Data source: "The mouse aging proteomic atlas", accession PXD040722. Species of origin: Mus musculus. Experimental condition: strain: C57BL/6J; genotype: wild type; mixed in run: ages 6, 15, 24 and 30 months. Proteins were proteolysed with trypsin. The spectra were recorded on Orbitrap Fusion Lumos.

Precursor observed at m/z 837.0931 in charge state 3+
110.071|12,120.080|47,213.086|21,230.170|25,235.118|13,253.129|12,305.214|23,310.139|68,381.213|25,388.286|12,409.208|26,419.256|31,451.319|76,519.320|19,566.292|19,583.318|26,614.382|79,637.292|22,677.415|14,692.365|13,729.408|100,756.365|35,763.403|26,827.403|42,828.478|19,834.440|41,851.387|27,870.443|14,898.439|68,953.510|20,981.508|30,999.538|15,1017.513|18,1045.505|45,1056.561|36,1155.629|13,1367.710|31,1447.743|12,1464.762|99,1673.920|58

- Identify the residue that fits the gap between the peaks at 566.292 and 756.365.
  Spacing 190.073 -> tryptophan (W) with oxidation to kynurenine, residue mass 190.074.

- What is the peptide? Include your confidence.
  (+304.21)-NM(+15.99)W(+3.99)AAFPPDVGGNVDYK(+304.21)
Certainty: good, 90%

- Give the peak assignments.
  120.080 -> immonium F, 213.086 -> int(PD), 305.214 -> intact tag, 310.139 -> int(PPD), 409.208 -> int(PPDV), 419.256 -> b1, 451.319 -> y1, 566.292 -> b2, 614.382 -> y2, 692.365 -> b3-CH4SO, 729.408 -> y3, 756.365 -> b3, 763.403 -> b4-CH4SO, 827.403 -> b4, 828.478 -> y4, 834.440 -> b5-CH4SO, 870.443 -> a5, 898.439 -> b5, 981.508 -> b6-CH4SO, 999.538 -> y6, 1017.513 -> a6, 1045.505 -> b6, 1056.561 -> y7, 1155.629 -> y8, 1367.710 -> y10, 1447.743 -> y11-NH3, 1464.762 -> y11

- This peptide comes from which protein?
  Myosin regulatory light chain 11 (Myl11, P97457), residues 138 to 154 (shared; other genes: 1).

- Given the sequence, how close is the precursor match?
  The computed m/z is 837.0941; the error is therefore -1.2 ppm.